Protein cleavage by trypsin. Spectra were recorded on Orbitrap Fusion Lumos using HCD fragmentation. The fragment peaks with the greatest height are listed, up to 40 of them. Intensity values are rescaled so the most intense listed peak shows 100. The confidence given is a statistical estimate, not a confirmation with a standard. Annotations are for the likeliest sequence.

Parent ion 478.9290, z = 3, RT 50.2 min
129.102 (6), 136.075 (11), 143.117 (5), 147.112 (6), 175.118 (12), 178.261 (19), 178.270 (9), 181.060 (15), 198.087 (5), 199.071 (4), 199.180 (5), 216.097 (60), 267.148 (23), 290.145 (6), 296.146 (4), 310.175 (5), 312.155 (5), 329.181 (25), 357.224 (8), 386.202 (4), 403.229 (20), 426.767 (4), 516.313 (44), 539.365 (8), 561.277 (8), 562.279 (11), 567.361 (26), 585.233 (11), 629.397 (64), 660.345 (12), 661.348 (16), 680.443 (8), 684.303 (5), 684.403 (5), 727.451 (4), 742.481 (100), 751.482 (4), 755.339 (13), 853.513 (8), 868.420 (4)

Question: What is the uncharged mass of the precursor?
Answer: That works out to 1433.765 Da: (m/z − 1.00728) × 3.

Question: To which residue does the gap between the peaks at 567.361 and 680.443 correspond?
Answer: The residue matching the gap of 113.082 is leucine or isoleucine (L/I), residue mass 113.084.

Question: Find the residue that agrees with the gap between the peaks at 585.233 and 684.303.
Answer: Gap of 99.070 observed, consistent with residue mass 99.068 for valine (V).

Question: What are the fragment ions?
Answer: [(129.102, "y1-H2O"), (136.075, "Y immonium"), (147.112, "y1"), (310.175, "y2"), (357.224, "b3"), (539.365, "a5"), (567.361, "b5"), (585.233, "y4"), (680.443, "b6"), (684.303, "y5"), (751.482, "b7"), (755.339, "y6"), (868.420, "y7")]

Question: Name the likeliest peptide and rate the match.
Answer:
  SRLPLLAVC(cam)DYK, near certain
Likely interfering peptide: SQLLILDR, 2+, precursor 479.29. Ions: y1 175.118, b2 216.097, y2 290.145, b3 329.181, y3 403.229, y4 516.313, y5 629.397, y6 742.481